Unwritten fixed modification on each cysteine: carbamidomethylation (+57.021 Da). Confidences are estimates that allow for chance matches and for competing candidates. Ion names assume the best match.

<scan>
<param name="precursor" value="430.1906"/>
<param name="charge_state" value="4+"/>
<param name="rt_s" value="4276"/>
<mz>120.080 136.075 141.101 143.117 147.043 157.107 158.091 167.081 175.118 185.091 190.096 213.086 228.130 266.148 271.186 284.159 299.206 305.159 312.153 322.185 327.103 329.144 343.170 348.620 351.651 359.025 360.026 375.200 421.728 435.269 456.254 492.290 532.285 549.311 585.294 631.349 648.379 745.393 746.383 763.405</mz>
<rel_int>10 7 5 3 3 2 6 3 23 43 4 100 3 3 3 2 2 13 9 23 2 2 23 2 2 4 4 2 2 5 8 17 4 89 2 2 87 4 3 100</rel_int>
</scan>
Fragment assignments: y1 at 175.118, y2 at 322.185, y3 at 435.269, y4 at 492.290, y5 at 549.311, y6 at 648.379, y7 at 763.405, b3 at 343.170, b4 at 456.254, y1-H2O at 157.107, y1-NH3 at 158.091, y2-NH3 at 305.159, y5-NH3 at 532.285, y6-NH3 at 631.349, y7-H2O at 745.393, y7-NH3 at 746.383, y8-H2O 2+ at 421.728, internal-PD-CO at 185.091, internal-PD at 213.086, internal-PDV at 312.153, internal-DVGG at 329.144, internal-GGLF at 375.200, immonium F at 120.080, immonium Y at 136.075
Putative IDs:
#1 RADIEGYPDVGGLFR with an iron(III) ion in place of three protons (+52.911 Da); the site is not settled | probable, 90%
Organism: Nitrospira moscoviensis | Observed mass: 1716.733 Da

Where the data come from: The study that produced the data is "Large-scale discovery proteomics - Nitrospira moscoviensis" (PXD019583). The sample is from Nitrospira moscoviensis. Recorded for this sample: run type: fraction series; strain: M-1; genome: NZ_CP011801.1; material: cells; medium: NOB mineral salts medium with nitrite; setting: membrane bioreactor, steady state; extract: soluble protein fraction, high pH reversed-phase fractionated; fraction: high pH fraction 5. The protease used was trypsin. Spectrometer: Q Exactive.